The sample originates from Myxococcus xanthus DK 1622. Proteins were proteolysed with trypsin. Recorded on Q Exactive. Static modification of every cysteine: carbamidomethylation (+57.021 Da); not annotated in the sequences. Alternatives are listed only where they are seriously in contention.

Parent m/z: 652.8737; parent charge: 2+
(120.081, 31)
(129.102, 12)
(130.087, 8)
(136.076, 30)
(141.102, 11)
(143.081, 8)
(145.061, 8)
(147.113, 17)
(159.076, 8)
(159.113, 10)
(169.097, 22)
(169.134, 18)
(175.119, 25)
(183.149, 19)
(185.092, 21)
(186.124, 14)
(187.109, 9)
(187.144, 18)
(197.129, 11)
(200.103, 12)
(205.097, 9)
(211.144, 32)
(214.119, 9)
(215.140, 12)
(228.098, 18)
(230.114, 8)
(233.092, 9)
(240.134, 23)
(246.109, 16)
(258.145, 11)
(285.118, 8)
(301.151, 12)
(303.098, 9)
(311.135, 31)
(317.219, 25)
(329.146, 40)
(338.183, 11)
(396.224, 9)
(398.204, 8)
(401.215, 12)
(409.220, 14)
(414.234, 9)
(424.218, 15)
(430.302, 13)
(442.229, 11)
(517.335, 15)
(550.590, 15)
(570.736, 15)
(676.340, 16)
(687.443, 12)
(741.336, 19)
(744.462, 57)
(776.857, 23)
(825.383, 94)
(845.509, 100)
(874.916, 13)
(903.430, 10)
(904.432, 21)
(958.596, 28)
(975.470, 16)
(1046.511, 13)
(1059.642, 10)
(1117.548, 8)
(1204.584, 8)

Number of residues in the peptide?
Residues: 14.

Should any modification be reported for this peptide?
None.

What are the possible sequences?
SGTTLTGGLSLGLK (99%)

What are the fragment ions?
mz,ion
129.102,y1-18
130.087,y1-17
145.061,b2
147.113,y1
228.098,b3-18
240.134,internal GLS-18
246.109,b3
258.145,internal GLS
317.219,y3
329.146,b4-18
430.302,y4
442.229,b5-18
517.335,y5
687.443,y7
744.462,y8
845.509,y9
958.596,y10
1059.642,y11

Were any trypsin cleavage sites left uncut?
No.

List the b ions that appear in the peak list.
b2 and b3.

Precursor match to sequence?
Calculation gives m/z 652.8746, hence an error of -1.4 ppm.

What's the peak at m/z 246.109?
m/z: 246.109 | Ion: b3 | Description: the first 3 residues (SGT), charge 1+